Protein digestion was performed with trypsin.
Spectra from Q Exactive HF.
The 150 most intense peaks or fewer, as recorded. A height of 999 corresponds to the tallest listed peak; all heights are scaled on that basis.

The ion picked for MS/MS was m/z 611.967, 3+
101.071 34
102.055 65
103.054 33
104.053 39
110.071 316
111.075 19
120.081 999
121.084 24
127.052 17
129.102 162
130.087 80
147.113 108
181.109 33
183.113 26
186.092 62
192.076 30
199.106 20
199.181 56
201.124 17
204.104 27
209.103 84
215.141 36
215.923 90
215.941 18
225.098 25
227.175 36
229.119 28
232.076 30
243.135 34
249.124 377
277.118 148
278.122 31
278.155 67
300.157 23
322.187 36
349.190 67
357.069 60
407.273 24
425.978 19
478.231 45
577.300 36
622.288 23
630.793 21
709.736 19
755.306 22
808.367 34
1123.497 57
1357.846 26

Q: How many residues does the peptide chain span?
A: Number of residues: 16.

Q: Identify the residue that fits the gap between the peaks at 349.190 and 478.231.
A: Difference 129.041, in line with glutamate (E) (residue mass 129.043).

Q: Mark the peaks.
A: 147.113 = y1, 278.155 = y2, 349.190 = y3, 478.231 = y4, 577.300 = y5, 808.367 = y7, 1123.497 = y10, 630.793 = y11++, 277.118 = b2, 129.102 = y1-H2O, 130.087 = y1-NH3, 249.124 = a2, 181.109 = int AH-CO, 199.181 = int IL-CO, 201.124 = int DI-CO, 209.103 = int AH, 215.141 = int EI-CO, 225.098 = int HS, 227.175 = int IL, 229.119 = int DI, 232.076 = int CQ, 243.135 = int EI, 300.157 = int VEA, 322.187 = int LAH, 101.071 = immonium Q, 102.055 = immonium E, 104.053 = immonium M, 110.071 = immonium H, 120.081 = immonium F, 111.075 = immonium H M+1, 121.084 = immonium F M+1, 278.122 = b2 M+1

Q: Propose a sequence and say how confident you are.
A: FEILAHSDICQVEAMK
Certainty: 99%

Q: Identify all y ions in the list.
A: y1, y2, y3, y4, y5, y7, y10 and y11.

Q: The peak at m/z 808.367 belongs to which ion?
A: m/z 808.367 is y7: the last 7 residues (CQVEAMK), charge 1+.